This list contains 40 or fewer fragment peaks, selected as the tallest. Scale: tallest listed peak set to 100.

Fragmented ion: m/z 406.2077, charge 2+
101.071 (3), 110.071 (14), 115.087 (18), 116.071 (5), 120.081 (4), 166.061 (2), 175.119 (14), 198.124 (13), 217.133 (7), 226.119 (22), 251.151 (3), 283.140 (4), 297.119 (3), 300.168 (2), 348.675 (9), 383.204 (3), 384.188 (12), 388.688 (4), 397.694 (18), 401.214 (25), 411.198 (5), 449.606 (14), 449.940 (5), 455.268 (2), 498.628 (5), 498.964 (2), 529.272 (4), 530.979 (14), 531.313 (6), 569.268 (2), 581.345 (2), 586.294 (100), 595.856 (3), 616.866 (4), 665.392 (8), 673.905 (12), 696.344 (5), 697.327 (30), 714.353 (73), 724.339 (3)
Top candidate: NAPQPER (90%)
Elemental formula: C33H54N12O12
Cleavages seen: 3 of 6
Fragment annotation: 101.07 [immonium Q] | 175.12 [y1] | 283.14 [b3] | 383.20 [y3-H2O] | 384.19 [y3-NH3] | 397.69 [precursor-NH3^2+] | 401.21 [y3] | 411.20 [b4] | 529.27 [y4]

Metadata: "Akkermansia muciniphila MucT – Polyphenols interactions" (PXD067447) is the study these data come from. The biological material was derived from Akkermansia muciniphila ATCC BAA-835. Sample conditions: strain: MucT (ATCC BAA-835); material: cells; medium: basal medium; treatment: vehicle control; time: 12 h. Enzyme: trypsin. Setup: Orbitrap Exploris 480, HCD.